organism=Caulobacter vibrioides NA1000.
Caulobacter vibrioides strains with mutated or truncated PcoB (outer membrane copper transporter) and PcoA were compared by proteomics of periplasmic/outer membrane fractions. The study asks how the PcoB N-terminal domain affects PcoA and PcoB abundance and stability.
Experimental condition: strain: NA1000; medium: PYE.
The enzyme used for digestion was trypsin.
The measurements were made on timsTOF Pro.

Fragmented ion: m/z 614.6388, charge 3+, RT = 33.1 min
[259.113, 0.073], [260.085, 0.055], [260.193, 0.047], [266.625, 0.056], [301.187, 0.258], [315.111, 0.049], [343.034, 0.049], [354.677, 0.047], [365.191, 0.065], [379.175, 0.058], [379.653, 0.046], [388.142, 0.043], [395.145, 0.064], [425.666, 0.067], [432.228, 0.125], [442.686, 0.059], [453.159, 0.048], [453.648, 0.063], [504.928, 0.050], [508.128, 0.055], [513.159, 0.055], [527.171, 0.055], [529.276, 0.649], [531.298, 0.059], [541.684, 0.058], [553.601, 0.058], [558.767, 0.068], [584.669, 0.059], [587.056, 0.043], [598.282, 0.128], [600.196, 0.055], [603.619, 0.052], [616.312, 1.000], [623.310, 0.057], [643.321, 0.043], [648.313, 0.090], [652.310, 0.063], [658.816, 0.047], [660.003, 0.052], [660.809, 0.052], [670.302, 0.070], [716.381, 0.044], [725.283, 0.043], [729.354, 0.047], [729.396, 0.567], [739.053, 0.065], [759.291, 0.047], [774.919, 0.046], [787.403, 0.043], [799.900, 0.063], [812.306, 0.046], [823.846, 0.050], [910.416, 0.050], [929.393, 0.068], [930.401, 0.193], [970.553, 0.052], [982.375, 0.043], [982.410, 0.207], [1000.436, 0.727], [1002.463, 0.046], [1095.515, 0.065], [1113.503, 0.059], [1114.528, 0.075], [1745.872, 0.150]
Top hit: IGGAGEGGASDGAILSPMPGK
Estimated confidence: fairly confident, 90%
Modifications: none; Calculated monoisotopic mass: 1840.8989 Da; Share of listed intensity explained: 56%; Backbone bonds with an ion: 8 of 20; Species: Caulobacter vibrioides; Neutral mass: 1840.895 Da
Peak assignments:
int(SDG) 260.085
y3 301.187
y4 432.228
y5 529.276
y6 616.312
b9-18 652.310
y7 729.396
b12 929.393
y10 970.553
b13-18 982.410
b13 1000.436
b14-18 1095.515
b14 1113.503